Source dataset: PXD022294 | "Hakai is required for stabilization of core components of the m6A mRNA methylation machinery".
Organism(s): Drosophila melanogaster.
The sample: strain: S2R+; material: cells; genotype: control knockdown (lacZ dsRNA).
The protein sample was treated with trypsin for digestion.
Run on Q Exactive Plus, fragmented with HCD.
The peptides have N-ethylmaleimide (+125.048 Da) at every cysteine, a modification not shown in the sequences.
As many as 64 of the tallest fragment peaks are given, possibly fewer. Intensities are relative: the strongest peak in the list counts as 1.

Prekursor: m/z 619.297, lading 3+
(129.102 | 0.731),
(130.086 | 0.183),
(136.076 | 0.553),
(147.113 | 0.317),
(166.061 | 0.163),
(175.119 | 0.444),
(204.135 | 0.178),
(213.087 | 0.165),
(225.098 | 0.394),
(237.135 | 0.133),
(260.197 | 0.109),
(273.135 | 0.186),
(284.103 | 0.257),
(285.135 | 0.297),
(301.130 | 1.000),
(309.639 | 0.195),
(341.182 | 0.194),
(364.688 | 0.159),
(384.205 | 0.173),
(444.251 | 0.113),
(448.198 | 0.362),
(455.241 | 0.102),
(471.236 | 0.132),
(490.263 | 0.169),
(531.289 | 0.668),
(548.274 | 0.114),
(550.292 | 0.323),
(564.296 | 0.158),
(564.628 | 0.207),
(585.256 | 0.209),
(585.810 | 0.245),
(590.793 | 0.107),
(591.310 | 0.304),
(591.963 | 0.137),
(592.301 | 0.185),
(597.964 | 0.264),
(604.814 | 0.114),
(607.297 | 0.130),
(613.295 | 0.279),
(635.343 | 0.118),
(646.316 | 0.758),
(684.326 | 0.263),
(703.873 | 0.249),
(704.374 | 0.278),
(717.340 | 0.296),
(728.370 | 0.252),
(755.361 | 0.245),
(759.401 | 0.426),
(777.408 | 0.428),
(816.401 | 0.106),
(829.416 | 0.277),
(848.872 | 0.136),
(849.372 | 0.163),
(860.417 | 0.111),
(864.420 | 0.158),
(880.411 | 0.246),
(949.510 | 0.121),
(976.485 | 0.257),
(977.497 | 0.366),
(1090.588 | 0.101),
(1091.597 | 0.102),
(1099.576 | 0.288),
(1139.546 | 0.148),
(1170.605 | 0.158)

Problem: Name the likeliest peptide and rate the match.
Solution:
- HSVFM(+15.99)VYFTHTGTQGK: high

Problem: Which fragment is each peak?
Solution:
y1-H2O	129.102
Y immonium	136.076
b2	225.098
y1	147.113
y6	591.310
b6	717.340
parent-H2O 3+	613.295
y8	829.416
parent-CH4SO 3+	597.964
y12-H2O 2+	684.326
y9	976.485
y7	728.370
b7	880.411
b5 2+	309.639
y1-NH3	130.086
y2	204.135
y5	490.263
y7 2+	364.688
y10	1139.546
b4	471.236
y14 2+	816.401